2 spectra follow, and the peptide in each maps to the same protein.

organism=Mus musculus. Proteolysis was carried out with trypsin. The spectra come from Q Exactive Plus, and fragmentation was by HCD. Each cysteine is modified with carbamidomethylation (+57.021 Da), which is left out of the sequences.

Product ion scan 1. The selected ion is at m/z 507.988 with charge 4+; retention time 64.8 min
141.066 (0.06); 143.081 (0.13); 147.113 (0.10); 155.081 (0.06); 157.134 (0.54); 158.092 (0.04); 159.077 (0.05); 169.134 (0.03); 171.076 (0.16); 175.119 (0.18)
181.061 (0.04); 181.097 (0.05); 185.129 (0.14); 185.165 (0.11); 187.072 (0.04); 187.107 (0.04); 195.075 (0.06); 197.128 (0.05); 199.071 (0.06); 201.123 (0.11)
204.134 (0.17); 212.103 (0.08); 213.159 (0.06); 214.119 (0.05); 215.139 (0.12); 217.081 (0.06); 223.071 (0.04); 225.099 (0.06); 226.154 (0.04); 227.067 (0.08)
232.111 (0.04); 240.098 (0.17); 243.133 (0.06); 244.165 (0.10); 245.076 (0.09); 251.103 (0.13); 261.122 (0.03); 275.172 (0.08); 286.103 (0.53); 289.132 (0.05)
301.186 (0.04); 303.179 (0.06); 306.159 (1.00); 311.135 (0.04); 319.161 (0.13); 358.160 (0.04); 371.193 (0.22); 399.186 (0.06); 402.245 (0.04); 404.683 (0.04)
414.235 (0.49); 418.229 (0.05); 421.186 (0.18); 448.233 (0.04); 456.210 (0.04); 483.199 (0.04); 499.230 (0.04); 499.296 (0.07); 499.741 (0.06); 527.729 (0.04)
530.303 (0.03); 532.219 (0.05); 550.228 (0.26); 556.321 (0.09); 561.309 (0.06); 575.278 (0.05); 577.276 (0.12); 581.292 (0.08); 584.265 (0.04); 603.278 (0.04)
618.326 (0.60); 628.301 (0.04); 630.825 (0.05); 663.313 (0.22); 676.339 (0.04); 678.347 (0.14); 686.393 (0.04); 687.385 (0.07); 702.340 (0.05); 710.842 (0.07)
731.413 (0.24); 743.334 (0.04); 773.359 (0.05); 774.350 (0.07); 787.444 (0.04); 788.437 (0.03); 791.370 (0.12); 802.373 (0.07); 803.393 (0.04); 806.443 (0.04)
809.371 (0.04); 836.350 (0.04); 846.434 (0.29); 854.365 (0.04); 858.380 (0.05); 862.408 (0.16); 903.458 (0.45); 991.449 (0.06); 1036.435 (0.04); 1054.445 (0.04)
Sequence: ALEDETKNHEAQIQ[+0.9840]DMR
Confidence: 0.99
Fragment ions:
m/z 157.13: a2
m/z 158.09: y1-NH3
m/z 175.12: y1
m/z 185.13: b2
m/z 289.13: y2-NH3
m/z 306.16: y2
m/z 358.16: LED internal
m/z 371.19: QIQ[+0.9840] internal
m/z 421.19: y3
m/z 456.21: b12³⁺
m/z 532.22: y4-H2O
m/z 550.23: y4
m/z 584.27: b10²⁺
m/z 663.31: y5
m/z 773.36: y6-H2O
m/z 774.35: y6-NH3
m/z 791.37: y6
m/z 858.38: y14²⁺
m/z 862.41: y7
m/z 991.45: y8

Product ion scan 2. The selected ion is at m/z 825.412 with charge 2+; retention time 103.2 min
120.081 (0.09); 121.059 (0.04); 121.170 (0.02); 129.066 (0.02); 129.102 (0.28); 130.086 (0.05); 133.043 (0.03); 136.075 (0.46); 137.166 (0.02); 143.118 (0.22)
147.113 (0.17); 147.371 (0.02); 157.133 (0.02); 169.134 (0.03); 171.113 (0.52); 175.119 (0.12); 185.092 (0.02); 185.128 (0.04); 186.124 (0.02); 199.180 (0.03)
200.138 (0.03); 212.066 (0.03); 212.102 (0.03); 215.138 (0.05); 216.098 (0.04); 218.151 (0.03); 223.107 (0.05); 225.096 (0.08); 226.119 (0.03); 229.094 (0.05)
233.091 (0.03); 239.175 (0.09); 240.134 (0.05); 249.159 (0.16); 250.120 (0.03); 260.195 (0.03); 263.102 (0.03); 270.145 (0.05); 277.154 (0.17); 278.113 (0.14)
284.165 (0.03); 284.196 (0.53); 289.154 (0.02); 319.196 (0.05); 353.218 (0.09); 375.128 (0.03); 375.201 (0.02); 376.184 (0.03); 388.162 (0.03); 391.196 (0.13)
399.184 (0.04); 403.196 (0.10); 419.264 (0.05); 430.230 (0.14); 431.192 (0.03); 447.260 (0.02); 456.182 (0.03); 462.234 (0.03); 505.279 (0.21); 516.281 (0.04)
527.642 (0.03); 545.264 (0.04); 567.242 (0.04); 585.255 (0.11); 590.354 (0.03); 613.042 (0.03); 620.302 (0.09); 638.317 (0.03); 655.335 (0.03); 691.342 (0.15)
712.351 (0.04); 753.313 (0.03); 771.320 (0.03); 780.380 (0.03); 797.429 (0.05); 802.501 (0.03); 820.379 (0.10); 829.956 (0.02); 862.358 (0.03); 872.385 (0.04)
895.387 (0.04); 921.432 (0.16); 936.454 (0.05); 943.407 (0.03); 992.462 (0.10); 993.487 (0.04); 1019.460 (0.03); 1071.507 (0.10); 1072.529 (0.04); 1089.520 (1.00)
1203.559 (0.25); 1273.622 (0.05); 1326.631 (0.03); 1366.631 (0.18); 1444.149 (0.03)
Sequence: AVIYNPATQ[+0.9840]ADWTAK
Confidence: 0.99
Fragment ions:
m/z 129.10: y1-H2O
m/z 130.09: y1-NH3
m/z 136.08: imm Y
m/z 143.12: a2
m/z 147.11: y1
m/z 171.11: b2
m/z 200.14: y2-H2O
m/z 212.10: NP internal
m/z 218.15: y2
m/z 249.16: IY-CO internal
m/z 250.12: YN-CO internal
m/z 270.15: PAT internal
m/z 277.15: IY internal
m/z 278.11: YN internal
m/z 284.20: b3
m/z 319.20: y3
m/z 391.20: IYN internal
m/z 399.18: PATQ[+0.9840] internal
m/z 419.26: a4
m/z 447.26: b4
m/z 505.28: y4
m/z 545.26: y10²⁺
m/z 585.26: PATQ[+0.9840]AD internal
m/z 620.30: y5
m/z 691.34: y6
m/z 820.38: y7
m/z 921.43: y8
m/z 992.46: y9
m/z 1071.51: y10-H2O
m/z 1089.52: y10
m/z 1203.56: y11
m/z 1366.63: y12

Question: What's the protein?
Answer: Myosin-10 (Myh10, Q61879).